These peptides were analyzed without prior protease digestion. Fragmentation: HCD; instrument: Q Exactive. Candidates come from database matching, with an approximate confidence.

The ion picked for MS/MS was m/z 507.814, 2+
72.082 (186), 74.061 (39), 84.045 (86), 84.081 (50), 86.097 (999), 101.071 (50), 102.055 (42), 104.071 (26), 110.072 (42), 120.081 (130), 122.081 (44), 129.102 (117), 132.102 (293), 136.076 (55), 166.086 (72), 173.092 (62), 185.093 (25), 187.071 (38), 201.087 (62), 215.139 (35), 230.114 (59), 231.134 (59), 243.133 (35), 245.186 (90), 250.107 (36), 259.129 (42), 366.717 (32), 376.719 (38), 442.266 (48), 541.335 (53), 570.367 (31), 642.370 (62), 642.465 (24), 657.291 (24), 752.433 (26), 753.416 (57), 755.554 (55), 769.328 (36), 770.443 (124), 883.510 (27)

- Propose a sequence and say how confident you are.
  AEKLVTQII - very strong, 99%

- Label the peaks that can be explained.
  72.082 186 V immonium
74.061 39 T immonium
84.045 86 E-H2O immonium
84.081 50 K-NH3 immonium
86.097 999 L/I immonium
101.071 50 Q immonium
102.055 42 E immonium
104.071 26 n/a
110.072 42 n/a
120.081 130 n/a
122.081 44 n/a
129.102 117 n/a
132.102 293 y_1
136.076 55 n/a
166.086 72 n/a
173.092 62 a_2
185.093 25 n/a
187.071 38 n/a
201.087 62 b_2
215.139 35 n/a
230.114 59 internal TQ
231.134 59 n/a
243.133 35 n/a
245.186 90 y_2
250.107 36 n/a
259.129 42 n/a
366.717 32 n/a
376.719 38 b_7-H2O(2+)
442.266 48 b_4
541.335 53 b_5
570.367 31 n/a
642.370 62 n/a
642.465 24 n/a
657.291 24 n/a
752.433 26 b_7-H2O
753.416 57 b_7-NH3
755.554 55 n/a
769.328 36 n/a
770.443 124 b_7
883.510 27 n/a